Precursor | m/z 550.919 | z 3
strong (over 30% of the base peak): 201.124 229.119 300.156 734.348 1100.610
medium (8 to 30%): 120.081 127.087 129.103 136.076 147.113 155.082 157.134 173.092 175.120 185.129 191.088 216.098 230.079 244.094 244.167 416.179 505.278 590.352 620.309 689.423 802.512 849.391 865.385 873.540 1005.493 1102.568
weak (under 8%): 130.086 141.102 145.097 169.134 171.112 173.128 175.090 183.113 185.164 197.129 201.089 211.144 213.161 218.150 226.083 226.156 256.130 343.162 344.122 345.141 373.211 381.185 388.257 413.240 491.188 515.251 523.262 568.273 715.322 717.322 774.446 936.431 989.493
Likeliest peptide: ATNEVAEAMNDNFPK
Confidence: 99%
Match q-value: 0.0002; Protein match: DNA-directed RNA polymerase subunit beta' (rpoC, A0ABY3Z3N9); Location: 776-790; Neutral mass: 1649.735 Da; Residues whose order the peaks leave open: A1-T2, N3-E4, A6-E7, N12-F13
Fragment ions: y1 = 147.113, y2 = 244.167, y4 = 505.278, y5 = 620.309, y6 = 734.348, y7 = 865.385, y8 = 936.431, b2 = 173.092, b4 = 416.179, b5 = 515.251, b7 = 715.322, y1-18 = 129.103, y1-17 = 130.086, y2-18 = 226.156, y6-17 = 717.322, b2-18 = 155.082, b6-18 = 568.273, a2 = 145.097, EVA internal = 300.156, NEV internal = 343.162, NDN internal = 344.122, TNE internal = 345.141, NDNF internal = 491.188, imm(F) = 120.081

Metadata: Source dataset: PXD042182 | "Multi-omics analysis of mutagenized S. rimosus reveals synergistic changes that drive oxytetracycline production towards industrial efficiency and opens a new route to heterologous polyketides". Sample from Streptomyces rimosus subsp. rimosus. Sample conditions: material: cells. The protease used was trypsin. MS used: Q Exactive HF. Note that fragments of known charge are reported as if singly charged.